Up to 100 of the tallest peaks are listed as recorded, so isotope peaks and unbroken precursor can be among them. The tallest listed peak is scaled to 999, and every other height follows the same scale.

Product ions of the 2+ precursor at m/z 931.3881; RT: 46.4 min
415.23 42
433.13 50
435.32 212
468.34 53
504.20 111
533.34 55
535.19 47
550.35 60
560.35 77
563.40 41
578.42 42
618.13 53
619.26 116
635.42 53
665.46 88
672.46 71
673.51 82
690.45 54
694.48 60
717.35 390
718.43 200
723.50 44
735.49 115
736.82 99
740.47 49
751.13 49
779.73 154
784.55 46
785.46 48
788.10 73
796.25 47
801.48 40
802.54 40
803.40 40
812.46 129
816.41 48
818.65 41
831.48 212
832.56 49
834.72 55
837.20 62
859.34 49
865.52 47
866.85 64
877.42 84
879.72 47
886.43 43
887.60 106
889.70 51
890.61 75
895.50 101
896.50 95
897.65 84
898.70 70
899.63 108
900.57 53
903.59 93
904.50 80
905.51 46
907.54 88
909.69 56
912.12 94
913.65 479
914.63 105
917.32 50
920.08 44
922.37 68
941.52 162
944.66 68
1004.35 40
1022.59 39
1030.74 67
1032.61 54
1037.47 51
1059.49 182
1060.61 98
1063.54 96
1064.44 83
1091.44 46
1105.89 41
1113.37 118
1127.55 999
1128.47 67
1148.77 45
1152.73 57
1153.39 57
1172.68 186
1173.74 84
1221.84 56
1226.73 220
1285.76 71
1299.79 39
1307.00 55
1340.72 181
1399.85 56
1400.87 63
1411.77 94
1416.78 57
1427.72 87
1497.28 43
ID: EASYANVWEM[Oxidation]DDPYR
Match probability: 99%
Not ruled out: none
Monoisotopic mass: 1860.7625 Da
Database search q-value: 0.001
From protein: Uncharacterized protein (Tb09.211.2430, Q38DR3)
Location: 370-384
Species: Trypanosoma brucei
Precursor neutral mass: 1860.762 Da
Peak assignments: 435.32 = y3, 504.20 = b5-H2O, 533.34 = y4-NH3, 550.35 = y4, 619.26 = b6-NH3, 665.46 = y5, 717.35 = b7-H2O, 735.49 = b7, 812.46 = y6, 831.48 = y13 2+, 903.59 = b8-H2O, 941.52 = y7, 1022.59 = a9, 1032.61 = b9-H2O, 1127.55 = y8, 1128.47 = y8 isotope, 1226.73 = y9, 1340.72 = y10, 1411.77 = y11, 1427.72 = b12

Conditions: The sample under study is from Trypanosoma brucei brucei TREU927. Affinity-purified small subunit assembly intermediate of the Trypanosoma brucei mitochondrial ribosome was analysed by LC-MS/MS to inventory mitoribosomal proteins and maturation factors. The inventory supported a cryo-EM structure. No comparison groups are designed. Sample details: strain: TREU927; material: affinity-purified mitoribosomal small subunit assembly intermediate. Cleavage enzyme: trypsin. The spectra were recorded on LTQ Orbitrap Elite. Fragments were measured at unit resolution, so match them within 0.5 m/z.